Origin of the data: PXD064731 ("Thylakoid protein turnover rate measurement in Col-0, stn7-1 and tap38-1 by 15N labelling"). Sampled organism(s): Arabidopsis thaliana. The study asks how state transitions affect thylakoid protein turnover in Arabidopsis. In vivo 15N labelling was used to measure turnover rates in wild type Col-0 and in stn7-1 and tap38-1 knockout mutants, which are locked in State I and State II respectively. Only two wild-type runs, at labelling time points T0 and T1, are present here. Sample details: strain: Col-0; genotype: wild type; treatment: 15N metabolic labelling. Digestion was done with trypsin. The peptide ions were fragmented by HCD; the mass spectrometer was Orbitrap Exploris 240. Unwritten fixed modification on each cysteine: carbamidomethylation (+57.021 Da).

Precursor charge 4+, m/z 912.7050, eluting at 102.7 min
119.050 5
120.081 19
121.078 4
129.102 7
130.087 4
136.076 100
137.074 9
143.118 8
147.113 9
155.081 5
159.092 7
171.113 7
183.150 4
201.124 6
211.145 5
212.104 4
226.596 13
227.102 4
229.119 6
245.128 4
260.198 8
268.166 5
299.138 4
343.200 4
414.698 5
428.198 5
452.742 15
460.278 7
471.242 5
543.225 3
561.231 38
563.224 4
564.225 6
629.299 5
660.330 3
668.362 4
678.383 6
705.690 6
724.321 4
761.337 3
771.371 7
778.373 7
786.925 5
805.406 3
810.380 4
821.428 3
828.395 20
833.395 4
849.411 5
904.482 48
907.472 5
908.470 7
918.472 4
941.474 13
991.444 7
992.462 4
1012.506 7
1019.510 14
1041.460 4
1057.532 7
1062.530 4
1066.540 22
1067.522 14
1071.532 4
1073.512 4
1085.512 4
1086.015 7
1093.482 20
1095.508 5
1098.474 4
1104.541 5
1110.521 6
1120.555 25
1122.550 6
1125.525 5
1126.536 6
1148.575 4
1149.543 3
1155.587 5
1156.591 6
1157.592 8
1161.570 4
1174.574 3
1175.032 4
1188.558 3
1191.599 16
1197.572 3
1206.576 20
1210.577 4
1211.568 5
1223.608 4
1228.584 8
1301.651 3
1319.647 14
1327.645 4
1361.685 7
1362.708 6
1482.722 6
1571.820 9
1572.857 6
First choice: VAGDGPLGESEDLLYPGGSFDPLGLATDPEAFAELK - high
Formula: C164H247N37O57 | Monoisotopic mass: 3646.7567 Da | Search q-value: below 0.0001 | Species: Arabidopsis thaliana | Stretches of unproven order: V1-A2, G3-Y15, P16-D21, P22-L23, G24-L25, P29-E30, A31-F32, A33-E34
Ion assignments: immonium F (120.081); y1-H2O (129.102); y1-NH3 (130.087); immonium Y (136.076); a2 (143.118); y1 (147.113); int(GP) (155.081); b2 (171.113); int(PL-CO) (183.150); int(DL-CO) (201.124); int(PL) (211.145); int(PGG) (212.104); int(PE) (227.102); int(DL) (229.119); y2 (260.198); int(GPL) (268.166); int(PGGS) (299.138); int(GLAT) (343.200); y8^2 (452.742); y4 (460.278); int(PGGSFD) (561.231); y6 (678.383); b9-H2O (778.373); y8 (904.482); y17-H2O^2 (908.470); y9 (1019.510); y21-H2O^2 (1057.532); y21^2 (1066.540); y10 (1120.555); y11-NH3 (1174.574); y11 (1191.599); y13 (1361.685); y28-NH3^2 (1482.722); y15 (1571.820)